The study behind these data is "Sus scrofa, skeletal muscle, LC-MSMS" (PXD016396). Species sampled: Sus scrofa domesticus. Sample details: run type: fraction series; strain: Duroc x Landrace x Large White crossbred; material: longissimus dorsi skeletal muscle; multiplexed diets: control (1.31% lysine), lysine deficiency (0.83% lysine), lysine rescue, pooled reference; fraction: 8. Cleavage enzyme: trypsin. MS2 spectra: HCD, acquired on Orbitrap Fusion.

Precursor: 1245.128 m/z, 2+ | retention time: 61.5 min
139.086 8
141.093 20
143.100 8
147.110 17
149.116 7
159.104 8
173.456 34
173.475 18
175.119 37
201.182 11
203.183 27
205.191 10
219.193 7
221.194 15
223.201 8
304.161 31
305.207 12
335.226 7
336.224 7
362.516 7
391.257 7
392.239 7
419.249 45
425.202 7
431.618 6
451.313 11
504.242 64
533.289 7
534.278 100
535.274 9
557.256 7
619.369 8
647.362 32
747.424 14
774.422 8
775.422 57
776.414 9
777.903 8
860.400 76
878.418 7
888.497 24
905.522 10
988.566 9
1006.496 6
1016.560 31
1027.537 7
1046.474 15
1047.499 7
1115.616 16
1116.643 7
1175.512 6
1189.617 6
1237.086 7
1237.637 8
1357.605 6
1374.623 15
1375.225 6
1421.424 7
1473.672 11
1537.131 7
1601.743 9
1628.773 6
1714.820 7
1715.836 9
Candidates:
#1 (itraq8)-NDLQLQVQAEADGLADAEER [very high, 99%]
Mods: an iTRAQ 8-plex tag on the N-terminus
Theoretical neutral mass: 2488.2348 Da
Explained intensity: 61%
Backbone bonds with an ion: 13 of 19
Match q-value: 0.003
Precursor neutral mass: 2488.241 Da
Residues whose order the peaks leave open: Q8-A9, A11-D12, G13-D16, A17-E18
Interpreted peaks: 175.119: y1 | 304.161: y2 | 504.242: y4 | 860.400: y8 | 1046.474: y10 | 1175.512: y11 | 1374.623: y13 | 1473.672: y14 | 1601.743: y15 | 1714.820: y16 | 419.249: b1 | 534.278: b2 | 647.362: b3 | 775.422: b4 | 888.497: b5 | 1016.560: b6 | 1115.616: b7 | 1357.605: y13-NH3 | 391.257: a1 | 619.369: a3 | 747.424: a4 | 988.566: a6 | 1715.836: y16 13C